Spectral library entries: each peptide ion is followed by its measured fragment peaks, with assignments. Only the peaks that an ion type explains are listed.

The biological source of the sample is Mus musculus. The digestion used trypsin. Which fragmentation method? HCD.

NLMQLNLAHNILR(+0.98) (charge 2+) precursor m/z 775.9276
101.071(5) immonium Q
104.053(24) immonium M
110.071(13) immonium H
159.076(37) y1-NH3
176.103(22) y1
200.139(100) a2
209.103(5) internal AH
214.154(4) internal QL-CO
228.134(68) b2
242.149(6) internal QL
252.109(7) internal HN
260.106(16) internal MQ
272.160(32) y2-NH3
289.187(12) y2
323.146(6) internal AHN
341.163(4) b3-H2O
342.147(4) b3-NH3
359.174(31) b3
365.192(6) internal HNI
373.190(4) internal LMQ
436.230(12) internal NLAH
478.276(5) internal HNIL
487.230(7) b4
600.316(8) b5
636.346(5) y5-NH3
707.382(4) y6-NH3
934.511(4) y8-NH3
1035.540(12) b9
1047.591(5) y9-NH3
1175.651(4) y10-NH3
1262.670(10) b11
1375.750(4) b12
Match probability: 90%

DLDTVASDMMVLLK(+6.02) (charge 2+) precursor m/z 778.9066
104.053(13) immonium M
135.122(34) y1-H2O
136.106(9) y1-NH3
143.118(6) internal VA-CO
153.133(14) y1
171.113(6) internal VA
185.165(6) internal VL-CO
189.087(8) internal DT-CO
199.071(13) internal DT-H2O
201.123(100) a2
213.160(6) internal VL
217.082(33) internal DT
229.118(66) b2
266.216(12) y2
316.150(6) a3
344.145(24) b3
379.300(22) y3
427.182(38) b4-H2O
445.192(27) b4
478.369(14) y4
526.251(9) b5-H2O
609.408(5) y5
740.449(7) y6
942.506(22) y8
1013.545(49) y9
1112.613(11) y10
1213.661(6) y11
Match probability: 99%